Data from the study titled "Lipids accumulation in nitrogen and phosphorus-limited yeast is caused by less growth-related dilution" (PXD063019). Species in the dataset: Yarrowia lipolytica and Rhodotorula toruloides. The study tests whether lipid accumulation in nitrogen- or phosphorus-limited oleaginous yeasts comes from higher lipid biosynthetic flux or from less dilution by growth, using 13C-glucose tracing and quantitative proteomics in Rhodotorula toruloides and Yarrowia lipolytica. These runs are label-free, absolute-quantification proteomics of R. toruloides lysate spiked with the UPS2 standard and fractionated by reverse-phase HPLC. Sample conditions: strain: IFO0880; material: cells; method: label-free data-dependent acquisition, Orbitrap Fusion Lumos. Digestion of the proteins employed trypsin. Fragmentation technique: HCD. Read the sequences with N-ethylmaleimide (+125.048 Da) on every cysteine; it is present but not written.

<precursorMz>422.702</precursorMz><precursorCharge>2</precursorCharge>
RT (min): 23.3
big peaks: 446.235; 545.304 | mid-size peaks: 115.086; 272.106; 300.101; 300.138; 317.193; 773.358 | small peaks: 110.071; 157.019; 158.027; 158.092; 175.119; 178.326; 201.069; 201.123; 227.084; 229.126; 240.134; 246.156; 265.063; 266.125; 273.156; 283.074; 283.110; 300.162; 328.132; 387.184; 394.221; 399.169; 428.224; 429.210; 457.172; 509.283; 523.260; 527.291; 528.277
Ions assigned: [(545.304, "y5"), (446.235, "y4"), (272.106, "a2"), (300.101, "b2"), (317.193, "y3"), (300.138, "int. CV-28"), (773.358, "y6"), (175.119, "y1"), (387.184, "y6^2+"), (428.224, "y4-18"), (246.156, "y2"), (328.132, "int. CV"), (528.277, "y5-17"), (158.092, "y1-17"), (273.156, "y5^2+"), (399.169, "b3"), (457.172, "int. CVE"), (429.210, "y4-17"), (527.291, "y5-18")]
Best match: ACVEAAR
P(correct): 99%
Competing matches: none close
Molecular formula: C34H57N11O12S
Theoretical neutral mass: 843.3909 Da
Share of listed intensity explained: 83%
Backbone bonds with an ion: 6 of 6
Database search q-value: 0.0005
Measured neutral mass: 843.389 Da
Residues whose order the peaks leave open: none